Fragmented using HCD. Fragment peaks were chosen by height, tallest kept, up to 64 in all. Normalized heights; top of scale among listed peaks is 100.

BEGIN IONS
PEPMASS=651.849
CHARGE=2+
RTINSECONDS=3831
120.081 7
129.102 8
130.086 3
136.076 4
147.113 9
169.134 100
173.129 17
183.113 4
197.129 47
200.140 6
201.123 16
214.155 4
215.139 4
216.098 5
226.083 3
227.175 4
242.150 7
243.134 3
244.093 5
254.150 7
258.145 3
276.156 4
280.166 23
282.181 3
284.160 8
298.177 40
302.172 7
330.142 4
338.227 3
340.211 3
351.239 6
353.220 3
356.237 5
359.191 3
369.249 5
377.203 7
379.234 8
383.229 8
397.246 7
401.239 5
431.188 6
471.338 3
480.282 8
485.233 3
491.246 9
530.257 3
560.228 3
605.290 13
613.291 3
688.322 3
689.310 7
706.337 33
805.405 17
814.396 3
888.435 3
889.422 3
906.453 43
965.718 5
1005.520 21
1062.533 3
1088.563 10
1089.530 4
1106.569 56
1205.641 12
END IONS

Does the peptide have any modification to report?
No, none.

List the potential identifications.
PVTVTVTNNTEK, 0.99

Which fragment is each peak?
y1 at 147.113; y2 at 276.156; y3 at 377.203; y4 at 491.246; y5 at 605.290; y6 at 706.337; y7 at 805.405; y8 at 906.453; y9 at 1005.520; y10 at 1106.569; y11 at 1205.641; b2 at 197.129; b3 at 298.177; b4 at 397.246; y1-H2O at 129.102; y1-NH3 at 130.086; y2-H2O at 258.145; y3-H2O at 359.191; y6-H2O at 688.322; y6-NH3 at 689.310; y8-H2O at 888.435; y8-NH3 at 889.422; y10-H2O at 1088.563; b3-H2O at 280.166; b4-H2O at 379.234; b5-H2O at 480.282; a2 at 169.134; a4 at 369.249; VT-CO internal at 173.129; VT-H2O internal at 183.113; VT internal at 201.123; TN internal at 216.098; TVT-H2O internal at 284.160; TVT internal at 302.172; TNN internal at 330.142; VTVT internal at 401.239; TNNT internal at 431.188

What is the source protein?
S-arrestin (SAG, P10523), residues 225 to 236.